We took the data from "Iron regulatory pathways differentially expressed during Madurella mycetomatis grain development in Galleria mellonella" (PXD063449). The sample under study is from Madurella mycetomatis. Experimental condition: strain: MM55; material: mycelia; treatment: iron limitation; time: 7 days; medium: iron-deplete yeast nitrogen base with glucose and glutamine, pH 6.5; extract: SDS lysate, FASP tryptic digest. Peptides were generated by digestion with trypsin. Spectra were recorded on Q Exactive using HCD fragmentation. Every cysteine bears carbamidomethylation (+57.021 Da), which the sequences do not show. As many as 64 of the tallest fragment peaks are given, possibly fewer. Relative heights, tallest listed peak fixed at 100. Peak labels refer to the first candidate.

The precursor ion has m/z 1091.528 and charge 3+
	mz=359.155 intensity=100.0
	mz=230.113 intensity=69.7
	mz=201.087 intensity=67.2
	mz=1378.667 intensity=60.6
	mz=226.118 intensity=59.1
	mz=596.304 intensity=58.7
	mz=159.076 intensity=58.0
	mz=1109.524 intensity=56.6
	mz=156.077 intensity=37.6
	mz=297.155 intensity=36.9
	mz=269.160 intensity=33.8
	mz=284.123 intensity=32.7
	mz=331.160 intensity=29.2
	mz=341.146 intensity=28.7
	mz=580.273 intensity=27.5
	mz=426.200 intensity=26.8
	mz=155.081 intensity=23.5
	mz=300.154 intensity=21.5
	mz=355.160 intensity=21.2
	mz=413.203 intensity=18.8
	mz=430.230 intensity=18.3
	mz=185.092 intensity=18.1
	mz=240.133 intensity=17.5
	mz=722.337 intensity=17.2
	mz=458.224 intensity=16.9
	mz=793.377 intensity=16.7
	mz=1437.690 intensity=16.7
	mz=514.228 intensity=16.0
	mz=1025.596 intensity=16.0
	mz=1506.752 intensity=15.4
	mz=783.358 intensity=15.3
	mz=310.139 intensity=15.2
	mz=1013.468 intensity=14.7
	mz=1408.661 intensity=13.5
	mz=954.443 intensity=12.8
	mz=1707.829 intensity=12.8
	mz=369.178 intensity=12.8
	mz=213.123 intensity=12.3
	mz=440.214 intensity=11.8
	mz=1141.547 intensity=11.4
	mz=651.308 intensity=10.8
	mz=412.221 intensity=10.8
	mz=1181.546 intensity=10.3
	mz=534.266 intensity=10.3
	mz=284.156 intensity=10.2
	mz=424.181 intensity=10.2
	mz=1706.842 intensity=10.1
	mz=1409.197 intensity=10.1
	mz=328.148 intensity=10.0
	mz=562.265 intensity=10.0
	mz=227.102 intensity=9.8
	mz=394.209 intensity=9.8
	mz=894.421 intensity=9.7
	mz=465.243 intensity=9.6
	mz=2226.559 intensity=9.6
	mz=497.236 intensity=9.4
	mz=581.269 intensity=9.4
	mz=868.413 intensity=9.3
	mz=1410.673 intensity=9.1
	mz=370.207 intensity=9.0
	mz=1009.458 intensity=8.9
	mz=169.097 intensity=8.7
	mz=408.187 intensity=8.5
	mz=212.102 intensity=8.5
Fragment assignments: int(PG) (155.081), y1+ (156.077), b2+ (159.076), int(AP) (169.097), int(PS) (185.092), int(AE) (201.087), b3-H2O+ (212.102), int(PGA) (226.118), int(PE) (227.102), b3+ (230.113), int(AAP) (240.133), y2+ (269.160), int(PAD) (284.123), int(PGAA) (297.155), int(AEV) (300.154), int(PET-H2O) (310.139), int(PET) (328.148), a4+ (331.160), b4-H2O+ (341.146), int(APAD) (355.160), b4+ (359.155), y3+ (370.207), int(PGAAP) (394.209), y8-NH3++ (426.200), a5+ (430.230), b5-H2O+ (440.214), b5+ (458.224), int(PGAAPA) (465.243), int(PADAAA) (497.236), int(PSGTGN) (514.228), y5+ (596.304), y8+ (868.413), y11+ (1109.524), y14+ (1378.667), y15+ (1506.752)
Sequences that fit: {"SAAEVPGAAPADAAATESAQKPTAPSGTGNPETIH": "high, 90%"}
Mods: none
Chemical formula: C137H218N40O53
Monoisotopic mass: 3271.5593 Da
Share of listed intensity explained: 74%
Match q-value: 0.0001
Protein: Protein vip1 (MMYC01_209244, A0A175VS59)
Residues: 258-292